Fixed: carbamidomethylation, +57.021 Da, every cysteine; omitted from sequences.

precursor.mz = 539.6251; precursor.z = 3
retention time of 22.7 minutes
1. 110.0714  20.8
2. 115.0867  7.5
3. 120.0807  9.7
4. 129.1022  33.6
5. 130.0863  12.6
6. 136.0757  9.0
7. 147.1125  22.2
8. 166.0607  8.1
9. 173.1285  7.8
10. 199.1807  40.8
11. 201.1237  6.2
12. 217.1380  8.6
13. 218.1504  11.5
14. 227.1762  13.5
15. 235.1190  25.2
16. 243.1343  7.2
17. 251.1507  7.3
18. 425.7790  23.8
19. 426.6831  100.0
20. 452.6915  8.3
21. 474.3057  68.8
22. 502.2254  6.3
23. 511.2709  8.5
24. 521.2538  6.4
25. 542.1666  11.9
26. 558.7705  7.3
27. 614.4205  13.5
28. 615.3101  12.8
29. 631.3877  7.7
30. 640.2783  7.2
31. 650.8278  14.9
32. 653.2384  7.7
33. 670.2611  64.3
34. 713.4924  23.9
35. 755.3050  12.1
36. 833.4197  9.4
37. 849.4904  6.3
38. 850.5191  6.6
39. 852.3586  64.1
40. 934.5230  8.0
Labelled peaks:
| m/z | ion |
|---|---|
| 147.1125 | y1 |
| 218.1504 | y2 |
| 614.4205 | y6 |
| 713.4924 | y7 |
| 425.7790 | y8²⁺ |
| 474.3057 | y9²⁺ |
| 670.2611 | b5 |
| 452.6915 | b7²⁺ |
| 502.2254 | b8²⁺ |
| 558.7705 | b9²⁺ |
| 615.3101 | b10²⁺ |
| 650.8278 | b11²⁺ |
| 129.1022 | y1-H2O |
| 130.0863 | y1-NH3 |
| 201.1237 | y2-NH3 |
| 653.2384 | b5-NH3 |
| 199.1807 | int LL-CO |
| 227.1762 | int LL |
| 235.1190 | int PH |
| 542.1666 | int CEHD |
| 110.0714 | immonium H |
Best candidate: KCEHDPHVLLAVAK
Certainty: 99%
Other candidates: none
PTMs: only the fixed ones; Formula: C71H117N21O20S; Theoretical neutral mass: 1615.8504 Da; Precursor error: +1.9 ppm; Cleavages seen: 9 of 13; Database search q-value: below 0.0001; Protein match: Pre-mRNA-processing factor 6 (Prpf6, Q91YR7); Location: 836-849; Stretches of unproven order: K1-D5

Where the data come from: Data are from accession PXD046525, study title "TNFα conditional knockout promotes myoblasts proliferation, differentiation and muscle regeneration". The sample comes from Mus musculus. The sample: material: primary myoblasts; genotype: floxed control (Tnf flox); time: 2 days differentiation; extract: nuclear protein fraction. Proteins were proteolysed with trypsin. The measurements used Orbitrap Exploris 480 as the mass spectrometer and HCD for fragmentation.